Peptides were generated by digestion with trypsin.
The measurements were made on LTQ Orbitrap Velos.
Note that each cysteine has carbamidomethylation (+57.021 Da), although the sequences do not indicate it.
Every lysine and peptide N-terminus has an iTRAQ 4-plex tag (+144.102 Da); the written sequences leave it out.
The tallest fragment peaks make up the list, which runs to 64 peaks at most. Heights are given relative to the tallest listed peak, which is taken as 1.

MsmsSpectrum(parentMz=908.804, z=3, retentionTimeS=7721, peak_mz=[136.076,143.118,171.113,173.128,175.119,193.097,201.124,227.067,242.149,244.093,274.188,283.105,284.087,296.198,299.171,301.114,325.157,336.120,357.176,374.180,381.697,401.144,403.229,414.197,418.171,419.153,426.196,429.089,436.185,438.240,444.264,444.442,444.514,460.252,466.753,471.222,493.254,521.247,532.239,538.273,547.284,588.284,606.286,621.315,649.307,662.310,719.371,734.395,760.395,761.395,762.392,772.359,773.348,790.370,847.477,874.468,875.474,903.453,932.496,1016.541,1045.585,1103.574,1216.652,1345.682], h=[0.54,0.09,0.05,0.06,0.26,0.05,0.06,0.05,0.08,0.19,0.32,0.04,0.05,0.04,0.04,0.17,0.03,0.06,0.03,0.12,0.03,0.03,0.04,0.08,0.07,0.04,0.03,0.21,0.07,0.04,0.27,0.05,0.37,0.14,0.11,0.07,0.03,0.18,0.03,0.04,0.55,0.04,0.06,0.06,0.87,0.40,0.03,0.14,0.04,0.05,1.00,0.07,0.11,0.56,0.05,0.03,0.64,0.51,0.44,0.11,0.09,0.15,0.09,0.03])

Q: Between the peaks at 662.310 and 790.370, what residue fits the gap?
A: The residue mass of glutamine (Q) is 128.059, which matches the gap of 128.060.

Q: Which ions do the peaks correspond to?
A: [(175.119, "y(1) +R"), (274.188, "y(2) +V"), (403.229, "y(3) +E"), (460.252, "y(4) +G"), (547.284, "y(5) +S"), (662.310, "y(6) +D"), (790.370, "y(7) +Q"), (903.453, "y(8) +L"), (1016.541, "y(9) +L"), (1103.574, "y(10) +S"), (1216.652, "y(11) +L"), (374.180, "b(2) +ND"), (521.247, "b(3) +F"), (649.307, "b(4) +Q"), (762.392, "b(5) +L"), (875.474, "b(6) +I"), (932.496, "b(7) +G"), (1045.585, "b(8) +I"), (1345.682, "b(11) +QDG"), (772.359, "y(7)-H2O"), (773.348, "y(7)-NH3"), (493.254, "a(3)"), (621.315, "a(4)"), (734.395, "a(5)"), (847.477, "a(6)"), (143.118, "IG-CO internal"), (171.113, "IG internal"), (173.128, "LS-CO internal"), (201.124, "LS internal"), (242.149, "QL internal"), (244.093, "QD internal"), (299.171, "GIQ internal"), (301.114, "QDG internal"), (336.120, "DGY internal"), (357.176, "IQD internal"), (414.197, "GIQD internal"), (136.076, "imm(Y)")]

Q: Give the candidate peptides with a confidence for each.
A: NDFQLIGIQDGYLSLLQDSGEVR 0.99

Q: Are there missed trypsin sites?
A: None present.